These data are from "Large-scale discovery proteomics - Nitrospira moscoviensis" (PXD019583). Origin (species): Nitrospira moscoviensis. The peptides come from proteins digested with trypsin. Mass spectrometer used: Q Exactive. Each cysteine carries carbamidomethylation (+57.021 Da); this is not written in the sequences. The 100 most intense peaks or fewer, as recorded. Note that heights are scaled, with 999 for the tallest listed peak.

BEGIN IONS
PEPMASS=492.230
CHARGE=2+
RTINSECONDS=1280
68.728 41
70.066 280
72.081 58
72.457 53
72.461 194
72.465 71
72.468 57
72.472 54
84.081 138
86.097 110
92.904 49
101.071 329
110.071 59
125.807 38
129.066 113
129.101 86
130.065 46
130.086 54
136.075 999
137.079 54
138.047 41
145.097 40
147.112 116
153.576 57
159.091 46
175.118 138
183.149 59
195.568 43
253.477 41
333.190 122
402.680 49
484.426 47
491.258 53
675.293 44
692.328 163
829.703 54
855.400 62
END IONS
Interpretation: GAYSNGTWK
Confidence: 99%
Chemical formula: C44H62N12O14
Intensity explained: 56%
Cleavages seen: 4 of 8
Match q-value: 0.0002
Peak assignments:
m/z 84.081: immonium K-NH3
m/z 101.071: a2
m/z 129.066: b2
m/z 129.101: y1-H2O
m/z 130.086: y1-NH3
m/z 136.075: immonium Y
m/z 137.079: immonium Y iso1
m/z 147.112: y1
m/z 159.091: immonium W
m/z 333.190: y2
m/z 692.328: y6
m/z 855.400: y7